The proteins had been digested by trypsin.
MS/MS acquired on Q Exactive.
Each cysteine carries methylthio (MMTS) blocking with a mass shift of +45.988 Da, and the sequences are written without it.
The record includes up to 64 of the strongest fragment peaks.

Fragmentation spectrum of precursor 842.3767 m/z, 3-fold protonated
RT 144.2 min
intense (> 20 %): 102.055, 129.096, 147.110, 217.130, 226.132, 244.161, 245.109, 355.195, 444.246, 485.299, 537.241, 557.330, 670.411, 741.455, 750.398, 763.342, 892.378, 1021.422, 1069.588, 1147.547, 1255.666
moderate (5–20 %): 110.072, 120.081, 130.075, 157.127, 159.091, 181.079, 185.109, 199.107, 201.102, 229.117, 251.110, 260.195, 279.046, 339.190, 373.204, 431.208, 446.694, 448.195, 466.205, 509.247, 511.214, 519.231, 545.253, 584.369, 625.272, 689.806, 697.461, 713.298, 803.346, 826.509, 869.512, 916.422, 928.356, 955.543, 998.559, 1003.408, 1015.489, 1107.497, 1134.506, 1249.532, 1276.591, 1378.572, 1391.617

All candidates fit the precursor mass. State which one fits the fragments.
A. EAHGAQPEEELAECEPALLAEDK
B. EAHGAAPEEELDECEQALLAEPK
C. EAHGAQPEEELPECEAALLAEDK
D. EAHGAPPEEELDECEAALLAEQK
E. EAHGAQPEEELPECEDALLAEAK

B: EAHGAAPEEELDECEQALLAEPK. Matches (b and y ions) = 4 for A, 22 for B, 2 for C, 2 for D and 2 for E.

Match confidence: secure, 99%
Fragment matches: a1 (102.055), imm(H) (110.072), internal LD (229.117), internal EC (279.046), y3-H2O (355.195), y3 (373.204), y4 (444.246), b9^2 (446.694), b5-H2O (448.195), b5 (466.205), a6 (509.247), b10^2 (511.214), b6-H2O (519.231), b6 (537.241), y5 (557.330), b12^2 (625.272), y6 (670.411), internal PEEELD (713.298), y7 (741.455), b8 (763.342), y8 (869.512), b9 (892.378), b17^2 (928.356), y9 (998.559), b10-H2O (1003.408), b10 (1021.422), b11 (1134.506), y10 (1147.547), b12 (1249.532), y11 (1276.591), b13 (1378.572), y12 (1391.617)
Probably co-isolated: ALPFWNEEIVPQIK/2 at m/z 842.46, with y2 (260.195), y6 (697.461), y8 (955.543), y9 (1069.588), y10 (1255.666)